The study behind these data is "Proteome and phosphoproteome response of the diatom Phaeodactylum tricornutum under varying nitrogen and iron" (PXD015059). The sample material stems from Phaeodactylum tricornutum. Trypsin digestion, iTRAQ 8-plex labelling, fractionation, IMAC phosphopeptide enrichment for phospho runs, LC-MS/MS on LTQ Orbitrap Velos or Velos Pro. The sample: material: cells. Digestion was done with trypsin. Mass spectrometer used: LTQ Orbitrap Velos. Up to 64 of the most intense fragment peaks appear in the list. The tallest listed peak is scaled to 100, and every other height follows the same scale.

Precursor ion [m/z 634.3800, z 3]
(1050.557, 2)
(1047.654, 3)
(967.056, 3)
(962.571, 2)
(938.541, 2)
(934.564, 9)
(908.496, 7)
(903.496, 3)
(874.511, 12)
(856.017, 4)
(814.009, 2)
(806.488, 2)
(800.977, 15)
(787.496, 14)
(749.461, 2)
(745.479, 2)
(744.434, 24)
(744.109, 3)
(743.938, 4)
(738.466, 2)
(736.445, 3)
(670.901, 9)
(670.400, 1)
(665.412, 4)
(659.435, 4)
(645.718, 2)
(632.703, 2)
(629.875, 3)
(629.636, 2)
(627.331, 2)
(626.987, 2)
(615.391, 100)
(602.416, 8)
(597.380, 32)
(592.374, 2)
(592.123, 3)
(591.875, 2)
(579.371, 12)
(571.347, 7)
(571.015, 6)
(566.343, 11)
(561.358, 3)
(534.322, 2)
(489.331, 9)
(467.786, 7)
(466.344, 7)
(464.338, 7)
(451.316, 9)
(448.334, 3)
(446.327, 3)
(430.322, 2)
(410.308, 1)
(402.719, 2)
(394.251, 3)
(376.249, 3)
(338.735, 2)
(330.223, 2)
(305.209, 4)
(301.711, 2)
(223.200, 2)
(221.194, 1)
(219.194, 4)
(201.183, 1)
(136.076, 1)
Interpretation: [+304.2054]-WQNAVFLSSLK[+304.2054]
Reliability: 65%
Alternatives: [+304.2054]-QEQK[+304.2054]NVDK[+304.2054] (5%); anything else (30%)
The evidence is split between these peptides.
Measured neutral mass: 1900.118 Da
Fragment ions for the first candidate:
451.316  y1
738.466  y4
903.496  b5
1050.557  b6